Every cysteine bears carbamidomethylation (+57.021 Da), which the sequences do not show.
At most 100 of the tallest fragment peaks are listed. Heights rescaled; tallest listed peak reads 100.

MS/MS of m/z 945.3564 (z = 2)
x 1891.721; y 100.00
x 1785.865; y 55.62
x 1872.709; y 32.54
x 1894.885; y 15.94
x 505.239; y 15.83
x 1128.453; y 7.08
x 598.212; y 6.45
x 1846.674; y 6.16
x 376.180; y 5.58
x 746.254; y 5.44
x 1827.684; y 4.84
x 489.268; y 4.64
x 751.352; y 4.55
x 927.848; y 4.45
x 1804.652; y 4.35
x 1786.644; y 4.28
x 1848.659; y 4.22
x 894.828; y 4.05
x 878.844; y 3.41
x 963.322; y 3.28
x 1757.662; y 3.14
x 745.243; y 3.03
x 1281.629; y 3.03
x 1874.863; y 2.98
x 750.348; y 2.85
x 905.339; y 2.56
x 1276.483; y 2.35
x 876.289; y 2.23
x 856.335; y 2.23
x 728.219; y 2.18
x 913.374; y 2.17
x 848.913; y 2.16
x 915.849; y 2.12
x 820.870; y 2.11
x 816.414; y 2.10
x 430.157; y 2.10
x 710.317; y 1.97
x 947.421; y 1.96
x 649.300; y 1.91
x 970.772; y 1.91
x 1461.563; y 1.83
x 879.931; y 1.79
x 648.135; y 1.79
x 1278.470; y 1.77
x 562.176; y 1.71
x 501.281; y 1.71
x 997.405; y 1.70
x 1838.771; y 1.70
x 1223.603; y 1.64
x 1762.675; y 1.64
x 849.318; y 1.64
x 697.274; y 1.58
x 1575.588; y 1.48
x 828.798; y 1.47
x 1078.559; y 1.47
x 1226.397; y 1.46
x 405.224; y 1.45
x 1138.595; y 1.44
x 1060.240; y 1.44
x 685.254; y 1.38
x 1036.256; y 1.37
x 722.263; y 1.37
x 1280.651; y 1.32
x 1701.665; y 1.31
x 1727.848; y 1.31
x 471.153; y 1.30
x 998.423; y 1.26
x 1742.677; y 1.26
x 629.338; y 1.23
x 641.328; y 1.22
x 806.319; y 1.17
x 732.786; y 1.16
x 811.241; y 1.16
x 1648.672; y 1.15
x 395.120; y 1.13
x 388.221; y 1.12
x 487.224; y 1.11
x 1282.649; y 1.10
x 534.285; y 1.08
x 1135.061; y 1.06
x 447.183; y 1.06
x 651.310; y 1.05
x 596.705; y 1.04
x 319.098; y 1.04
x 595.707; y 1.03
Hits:
1. QGEN(+0.98)GQM(+15.99)MSCTCLGN(+0.98)GK 0.85
PTMs: deamidation on N4, oxidation on M7 and deamidation on N15; Elemental formula: C70H116N22O31S4; Monoisotopic mass: 1888.7060 Da; Mass error: -4.1 ppm; Intensity explained: 11%; Bonds covered: 8 of 16; Protein match: Fibronectin (FN1, P02751); Location: 2358-2374; Organism: Homo sapiens; Stretches of unproven order: Q1-E3, G5-M7, S9-C10, G14-K17
Peaks accounted for: 376.180 = y4 | 430.157 = b4 | 447.183 = y8-17^2 | 489.268 = y5 | 598.212 = b6-17 | 649.300 = y6 | 722.263 = y13-17^2 | 745.243 = b7-17 | 750.348 = y7 | 876.289 = b8-17 | 963.322 = b9-17 | 997.405 = y9 | 1128.453 = y10 | 1575.588 = y14

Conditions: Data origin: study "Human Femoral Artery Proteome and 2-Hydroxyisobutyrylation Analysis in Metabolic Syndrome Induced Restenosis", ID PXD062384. Sample species: Homo sapiens. Digestion of the proteins employed trypsin. What were the spectra measured on? timsTOF Pro. The peak lists were processed by MaxQuant, which moves fragments of known charge to their 1+ m/z.